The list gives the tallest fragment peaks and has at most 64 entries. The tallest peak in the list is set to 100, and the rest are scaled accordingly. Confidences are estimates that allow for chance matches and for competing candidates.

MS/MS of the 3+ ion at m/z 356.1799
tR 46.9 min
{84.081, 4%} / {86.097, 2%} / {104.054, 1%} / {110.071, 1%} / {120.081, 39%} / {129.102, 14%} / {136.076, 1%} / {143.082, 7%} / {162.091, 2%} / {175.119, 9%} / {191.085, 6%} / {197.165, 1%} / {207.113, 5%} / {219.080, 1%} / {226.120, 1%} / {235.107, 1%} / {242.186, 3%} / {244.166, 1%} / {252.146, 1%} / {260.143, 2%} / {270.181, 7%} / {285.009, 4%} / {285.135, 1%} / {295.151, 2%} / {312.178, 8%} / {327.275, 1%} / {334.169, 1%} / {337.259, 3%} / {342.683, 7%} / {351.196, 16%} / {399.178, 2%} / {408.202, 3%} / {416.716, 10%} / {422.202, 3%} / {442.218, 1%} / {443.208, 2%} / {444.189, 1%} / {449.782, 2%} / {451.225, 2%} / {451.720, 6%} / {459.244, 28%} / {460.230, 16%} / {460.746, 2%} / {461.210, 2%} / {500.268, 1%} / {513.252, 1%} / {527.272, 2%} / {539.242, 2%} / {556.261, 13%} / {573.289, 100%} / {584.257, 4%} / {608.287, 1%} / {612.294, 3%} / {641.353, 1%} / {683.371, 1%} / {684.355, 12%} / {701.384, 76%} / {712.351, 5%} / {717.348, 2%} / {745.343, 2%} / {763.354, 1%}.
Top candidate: FSMKNFHR
Posterior probability: 99%
Mods: none
Formula: C48H71N15O11S
Monoisotopic mass: 1065.5178 Da
Backbone bonds with an ion: 7 of 7
From protein: Integrin-binding sialoprotein (Ibsp, Q61711)
Protein positions: 17-24
Measured neutral mass: 1065.518 Da
Peptide ends: one end was not made by the enzyme
Peaks accounted for: {"84.081": "immonium K-NH3", "104.054": "immonium M", "110.071": "immonium H", "120.081": "immonium F", "175.119": "y_1", "191.085": "int(SM-CO)", "207.113": "a_2", "219.080": "int(SM)", "235.107": "b_2", "260.143": "int(MK)", "285.135": "int(FH)", "295.151": "y_2-NH3", "312.178": "y_2", "342.683": "y_5-NH3++", "351.196": "y_5++", "399.178": "int(NFH)", "408.202": "y_6-NH3++", "416.716": "y_6++", "442.218": "y_3-NH3", "451.225": "y_7-H2O++", "451.720": "y_7-NH3++", "459.244": "y_3", "460.230": "y_7++", "527.272": "int(KNFH)", "556.261": "y_4-NH3", "573.289": "y_4", "608.287": "b_5", "684.355": "y_5-NH3", "701.384": "y_5"}

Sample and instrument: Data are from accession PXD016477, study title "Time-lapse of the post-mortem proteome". The sample was prepared from Mus musculus. Conditions of this sample: strain: CBB6F1; material: mandible (dentary); genotype: wild type; treatment: post-mortem at 21 °C; time: 24 h post-mortem. Digestion of the proteins employed trypsin. Instrument of acquisition: Q Exactive.